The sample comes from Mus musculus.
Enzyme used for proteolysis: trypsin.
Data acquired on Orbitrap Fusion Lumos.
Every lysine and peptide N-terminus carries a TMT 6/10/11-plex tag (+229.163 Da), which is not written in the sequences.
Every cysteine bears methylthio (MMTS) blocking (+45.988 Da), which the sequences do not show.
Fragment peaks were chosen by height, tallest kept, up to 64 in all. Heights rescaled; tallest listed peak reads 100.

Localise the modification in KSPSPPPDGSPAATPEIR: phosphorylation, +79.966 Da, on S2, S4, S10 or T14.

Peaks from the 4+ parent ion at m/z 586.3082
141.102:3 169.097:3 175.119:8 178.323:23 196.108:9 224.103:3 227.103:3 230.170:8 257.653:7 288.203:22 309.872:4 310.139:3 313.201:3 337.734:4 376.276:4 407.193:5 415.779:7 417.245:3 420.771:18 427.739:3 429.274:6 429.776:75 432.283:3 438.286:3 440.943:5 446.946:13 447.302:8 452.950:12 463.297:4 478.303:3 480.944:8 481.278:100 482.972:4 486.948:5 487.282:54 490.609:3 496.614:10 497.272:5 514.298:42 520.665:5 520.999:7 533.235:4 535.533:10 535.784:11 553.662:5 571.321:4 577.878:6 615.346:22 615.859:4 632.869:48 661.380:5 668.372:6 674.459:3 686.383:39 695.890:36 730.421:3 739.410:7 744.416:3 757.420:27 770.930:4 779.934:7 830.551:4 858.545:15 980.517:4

When tested against y5 at 615.346, y6 at 686.383 and y7 at 757.420, the placement at S10 holds and the placement at T14 does not. Ion evidence (b4++ at 429.776, b8++ at 632.869 and b4 at 858.545) fits S10, not S4. The site that agrees with b4++ at 429.776, b8++ at 632.869 and b4 at 858.545 is S10 and not S2. The site is S10, that is, KSPSPPPDGS[Phospho]PAATPEIR.

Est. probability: 99%
Identified fragments: 429.776 b4++ | 632.869 b8++ | 514.298 y4 | 686.383 y6 | 695.890 b10-H3PO4++ | 757.420 y7 | 615.346 y5 | 288.203 y2 | 420.771 b4-H2O++ | 858.545 b4 | 175.119 y1 | 230.170 intact tag | 739.410 y7-H2O | 257.653 y4++ | 779.934 b12-H3PO4++ | 668.372 y6-H2O | 661.380 b9++ | 497.272 y4-NH3 | 407.193 PPPD internal | 337.734 b2++ | 830.551 a4 | 980.517 y10-H3PO4 | 417.245 y3 | 227.103 PE internal | 674.459 b2 | 744.416 b11-H3PO4++ | 427.739 y8++ | 478.303 b5++ | 310.139 PPD internal | 169.097 PA internal | 141.102 PA-CO internal